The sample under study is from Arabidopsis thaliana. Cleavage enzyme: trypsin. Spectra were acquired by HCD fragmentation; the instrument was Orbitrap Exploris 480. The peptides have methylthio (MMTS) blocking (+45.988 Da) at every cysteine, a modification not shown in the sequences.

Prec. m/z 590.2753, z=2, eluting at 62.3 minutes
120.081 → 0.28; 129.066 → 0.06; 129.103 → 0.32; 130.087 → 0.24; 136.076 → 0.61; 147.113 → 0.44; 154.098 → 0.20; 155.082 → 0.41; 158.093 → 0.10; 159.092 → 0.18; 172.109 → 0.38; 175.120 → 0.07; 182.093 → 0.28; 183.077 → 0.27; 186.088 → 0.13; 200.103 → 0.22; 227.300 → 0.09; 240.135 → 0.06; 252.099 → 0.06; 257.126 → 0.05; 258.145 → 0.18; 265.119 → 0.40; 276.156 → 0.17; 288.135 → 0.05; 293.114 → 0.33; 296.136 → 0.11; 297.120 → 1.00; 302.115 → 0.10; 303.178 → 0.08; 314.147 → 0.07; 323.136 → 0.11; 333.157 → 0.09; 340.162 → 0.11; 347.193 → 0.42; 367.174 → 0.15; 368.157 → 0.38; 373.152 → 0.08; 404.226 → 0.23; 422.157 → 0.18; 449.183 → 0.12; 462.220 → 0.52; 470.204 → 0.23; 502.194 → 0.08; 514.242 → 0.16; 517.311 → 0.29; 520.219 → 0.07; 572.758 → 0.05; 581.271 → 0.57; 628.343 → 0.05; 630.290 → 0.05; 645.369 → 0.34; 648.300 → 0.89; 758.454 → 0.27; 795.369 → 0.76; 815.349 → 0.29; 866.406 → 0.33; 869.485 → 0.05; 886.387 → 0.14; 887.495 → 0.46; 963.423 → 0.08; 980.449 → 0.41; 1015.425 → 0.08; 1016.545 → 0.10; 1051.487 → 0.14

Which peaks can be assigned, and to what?
| m/z | ion |
|---|---|
| 297.12 | b3-NH3 |
| 648.30 | y5 |
| 795.37 | y6 |
| 581.27 | prec-H2O^2 |
| 462.22 | y4 |
| 147.11 | y1 |
| 347.19 | y3 |
| 980.45 | y8 |
| 368.16 | b4-NH3 |
| 172.11 | a2 |
| 866.41 | y7 |
| 129.10 | y1-H2O |
| 815.35 | b7-H2O |
| 182.09 | b2-H2O |
| 120.08 | immonium F |
| 183.08 | b2-NH3 |
| 130.09 | y1-NH3 |
| 200.10 | b2 |
| 258.15 | y2-H2O |
| 159.09 | immonium W |
| 276.16 | y2 |
| 514.24 | b5-H2O |
| 367.17 | b4-H2O |
| 886.39 | b8-H2O |
| 1051.49 | y9 |
| 186.09 | internal-AN |
| 449.18 | internal-FWD |
| 296.14 | b3-H2O |
| 302.12 | internal-WD |
| 158.09 | internal-AN-CO |
| 333.16 | internal-NAF |
| 502.19 | internal-WDAE |
| 1015.43 | b9-H2O |
| 963.42 | y8-NH3 |
| 373.15 | internal-WDA |
| 314.15 | b3 |
| 520.22 | internal-AFWD |
| 257.13 | internal-ANA |
| 630.29 | y5-H2O |

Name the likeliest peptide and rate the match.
{"QANAFWDAEK": "99%"}